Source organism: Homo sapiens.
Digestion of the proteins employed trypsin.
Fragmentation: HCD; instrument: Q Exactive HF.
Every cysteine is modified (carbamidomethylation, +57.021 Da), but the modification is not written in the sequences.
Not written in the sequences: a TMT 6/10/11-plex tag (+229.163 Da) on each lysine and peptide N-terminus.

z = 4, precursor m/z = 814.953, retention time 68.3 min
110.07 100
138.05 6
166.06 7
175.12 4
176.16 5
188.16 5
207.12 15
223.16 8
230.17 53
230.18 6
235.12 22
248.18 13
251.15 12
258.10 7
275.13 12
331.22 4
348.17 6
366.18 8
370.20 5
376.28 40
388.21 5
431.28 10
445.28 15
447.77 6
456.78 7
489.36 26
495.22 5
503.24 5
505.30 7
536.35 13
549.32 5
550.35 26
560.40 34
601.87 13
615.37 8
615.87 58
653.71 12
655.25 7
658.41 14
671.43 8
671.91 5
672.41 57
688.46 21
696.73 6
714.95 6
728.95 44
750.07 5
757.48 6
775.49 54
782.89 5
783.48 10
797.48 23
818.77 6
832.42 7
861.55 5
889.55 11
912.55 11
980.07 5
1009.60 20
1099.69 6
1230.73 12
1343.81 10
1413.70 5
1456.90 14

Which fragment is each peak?
376.28 y1 +K; 489.36 y2 +L; 560.40 y3 +A; 688.46 y4 +Q; 775.49 y5 +S; 912.55 y6 +H; 456.78 y6^2; 1009.60 y7 +P; 505.30 y7^2; 1413.70 y10 +DEC; 832.42 y12^2 +HL; 331.22 b1 +T; 889.55 b4 +SNK; 445.28 b4^2; 1099.69 b6 +PL; 550.35 b6^2; 1230.73 b7 +M; 615.87 b7^2; 1343.81 b8 +I; 672.41 b8^2; 1456.90 b9 +I; 728.95 b9^2; 797.48 b10^2 +H; 615.37 b12^3 +HL; 980.07 b13^2 +D; 653.71 b13^3; 696.73 b14^3 +E; 750.07 b15^3 +C; 671.43 y4-NH3; 757.48 y5-H2O; 447.77 y6-H2O^2; 861.55 a4; 207.12 int PH-CO; 223.16 int IH-CO; 235.12 int PH; 251.15 int IH; 275.13 int HH; 366.18 int HLD; 388.21 int IHH; 495.22 int HLDE; 503.24 int HHLD; 110.07 imm(H); 230.17 whole tag

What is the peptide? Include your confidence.
TSNKPLMIIHHLDECPHSQALK
Conf.: 0.99

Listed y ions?
y1, y2, y3, y4, y5, y6, y7, y10 and y12.

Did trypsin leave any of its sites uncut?
No site was missed.

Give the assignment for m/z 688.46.
m/z 688.46 corresponds to y4, i.e. the last 4 residues (QALK), charge 1+.

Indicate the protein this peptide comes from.
Anterior gradient protein 2 homolog (AGR2, O95994), residues 67 to 88.